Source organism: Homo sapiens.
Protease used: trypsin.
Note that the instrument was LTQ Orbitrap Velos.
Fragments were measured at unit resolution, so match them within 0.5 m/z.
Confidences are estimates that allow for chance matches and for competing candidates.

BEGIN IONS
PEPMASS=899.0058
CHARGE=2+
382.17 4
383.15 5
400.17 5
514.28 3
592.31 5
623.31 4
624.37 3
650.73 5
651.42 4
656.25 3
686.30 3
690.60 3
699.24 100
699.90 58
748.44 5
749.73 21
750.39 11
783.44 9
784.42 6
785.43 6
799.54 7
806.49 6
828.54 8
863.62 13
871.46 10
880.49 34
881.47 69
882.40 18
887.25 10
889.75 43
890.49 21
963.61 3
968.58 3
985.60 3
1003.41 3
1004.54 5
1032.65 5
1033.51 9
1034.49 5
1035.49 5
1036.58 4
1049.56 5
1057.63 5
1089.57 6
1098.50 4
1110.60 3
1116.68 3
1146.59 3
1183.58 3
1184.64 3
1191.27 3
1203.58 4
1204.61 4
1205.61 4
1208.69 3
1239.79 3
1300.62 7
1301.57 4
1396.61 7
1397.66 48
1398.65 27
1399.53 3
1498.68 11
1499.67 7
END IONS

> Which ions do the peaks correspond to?
ion	m/z
b4-H2O	382.17
b4-NH3	383.15
b4	400.17
y5	592.31
a7	623.31
y12²⁺	650.73
y13²⁺	699.24
y14²⁺	749.73
y15²⁺	799.54
y8-H2O	887.25
prec-H2O²⁺	889.75
b10-H2O	1003.41
b10-NH3	1004.54
y9	1033.51
y9 isotope	1034.49
y10	1146.59
y11	1203.58
y12	1300.62
y13	1397.66
y13 isotope	1398.65
y14	1498.68
y14 isotope	1499.67

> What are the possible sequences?
QAVTPPGLQEAINDLVK[+4.0251] (99%)